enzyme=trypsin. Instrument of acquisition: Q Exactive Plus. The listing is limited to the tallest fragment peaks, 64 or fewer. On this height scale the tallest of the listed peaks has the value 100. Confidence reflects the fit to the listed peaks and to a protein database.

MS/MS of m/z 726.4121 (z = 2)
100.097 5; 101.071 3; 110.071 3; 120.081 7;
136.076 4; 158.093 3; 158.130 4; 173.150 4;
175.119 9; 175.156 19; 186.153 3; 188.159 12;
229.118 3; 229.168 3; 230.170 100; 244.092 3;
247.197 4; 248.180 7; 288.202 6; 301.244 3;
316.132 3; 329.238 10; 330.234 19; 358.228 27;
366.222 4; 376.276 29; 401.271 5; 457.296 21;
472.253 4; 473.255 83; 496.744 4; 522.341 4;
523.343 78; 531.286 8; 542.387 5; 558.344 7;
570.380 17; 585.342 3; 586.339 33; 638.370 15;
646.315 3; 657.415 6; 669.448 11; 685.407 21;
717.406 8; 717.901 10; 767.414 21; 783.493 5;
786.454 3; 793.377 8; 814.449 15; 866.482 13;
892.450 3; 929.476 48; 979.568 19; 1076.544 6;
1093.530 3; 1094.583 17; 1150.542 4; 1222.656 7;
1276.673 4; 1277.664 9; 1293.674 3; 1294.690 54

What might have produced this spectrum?
1. [+229.1629]-QDLVEDFK[+229.1629] [0.99]

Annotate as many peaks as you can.
m/z 101.071: imm Q
m/z 120.081: imm F
m/z 229.118: int DL
m/z 230.170: intact tag
m/z 330.234: a1
m/z 358.228: b1
m/z 376.276: y1
m/z 473.255: b2
m/z 523.343: y2
m/z 558.344: a3
m/z 586.339: b3
m/z 638.370: y3
m/z 657.415: a4
m/z 685.407: b4
m/z 717.406: p-H2O++
m/z 717.901: p-NH3++
m/z 767.414: y4
m/z 786.454: a5
m/z 814.449: b5
m/z 866.482: y5
m/z 929.476: b6
m/z 979.568: y6
m/z 1076.544: b7
m/z 1094.583: y7

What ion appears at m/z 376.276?
m/z 376.276: y1, the last residue (K), charge 1+.

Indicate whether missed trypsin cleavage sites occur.
Missed cleavages: none.

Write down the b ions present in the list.
b1, b2, b3, b4, b5, b6 and b7.

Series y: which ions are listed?
y1, y2, y3, y4, y5, y6 and y7.